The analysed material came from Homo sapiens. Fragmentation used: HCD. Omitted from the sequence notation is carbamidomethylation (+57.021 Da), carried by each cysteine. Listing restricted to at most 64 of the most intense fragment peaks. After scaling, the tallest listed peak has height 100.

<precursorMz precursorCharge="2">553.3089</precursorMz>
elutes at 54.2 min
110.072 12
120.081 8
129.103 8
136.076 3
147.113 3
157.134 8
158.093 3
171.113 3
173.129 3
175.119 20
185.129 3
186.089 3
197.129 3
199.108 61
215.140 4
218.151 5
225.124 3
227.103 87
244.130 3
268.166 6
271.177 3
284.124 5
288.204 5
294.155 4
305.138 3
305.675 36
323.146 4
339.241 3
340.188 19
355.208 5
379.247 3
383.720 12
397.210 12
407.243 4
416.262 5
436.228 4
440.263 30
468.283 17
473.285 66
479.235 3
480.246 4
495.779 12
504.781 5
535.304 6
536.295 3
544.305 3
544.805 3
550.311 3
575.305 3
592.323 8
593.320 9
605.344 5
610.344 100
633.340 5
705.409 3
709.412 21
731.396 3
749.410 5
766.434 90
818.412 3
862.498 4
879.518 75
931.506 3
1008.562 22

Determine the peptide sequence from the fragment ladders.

For precursor m/z 553.3089 and charge 2+: neutral mass 1104.603 Da.

In the y series, reading runs from the C-terminus and begins at water plus a proton (19.018):
y1 175.119: +156.101 = R
y2 288.204: +113.085 = L/I
y3 416.262: +128.058 = Q
y4 473.285: +57.023 = G
y5 610.344: +137.059 = H
y6 709.412: +99.068 = V
y7 766.434: +57.022 = G
y8 879.518: +113.084 = L/I
y9 1008.562: +129.044 = E
Taking the last y ion from MH+ leaves 97.05 = P

From the N-terminus, the b series, with one proton (1.007) as its origin:
b2 227.103: +226.096 = a gap that fits E + P (order open)
b3 340.188: +113.085 = L/I
b4 397.210: +57.022 = G
b6 633.340: +236.130 = a gap that fits H + V (order open)
b8 818.412: +185.072 = a gap that fits A + N, or G + Q (order open)
b9 931.506: +113.094 = L/I
End of the b ladder to MH+ - H2O: 156.09 = R

The spectrum is assigned to PELGVHGQLR, calculated mass 1104.604 Da. The ladders do not distinguish L from I.

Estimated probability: 0.99
Peak annotations: imm(H) 110.072; y1-NH3 158.093; internal LG 171.113; y1 175.119; internal GQ 186.089; a2 199.108; b2 227.103; y2-NH3 271.177; y2 288.204; internal GVH 294.155; y5(2+) 305.675; internal HGQ 323.146; b3 340.188; y6(2+) 355.208; y7(2+) 383.720; b4 397.210; internal LGVH 407.243; y3 416.262; y8(2+) 440.263; y4 473.285; y9-H2O(2+) 495.779; y9(2+) 504.781; prec-H2O(2+) 544.305; prec-H2O(2+)+i 544.805; y5-NH3 593.320; a6 605.344; y5 610.344; b6 633.340; y6 709.412; y7-NH3 749.410; y7 766.434; b8 818.412; y8-NH3 862.498; y8 879.518; b9 931.506; y9 1008.562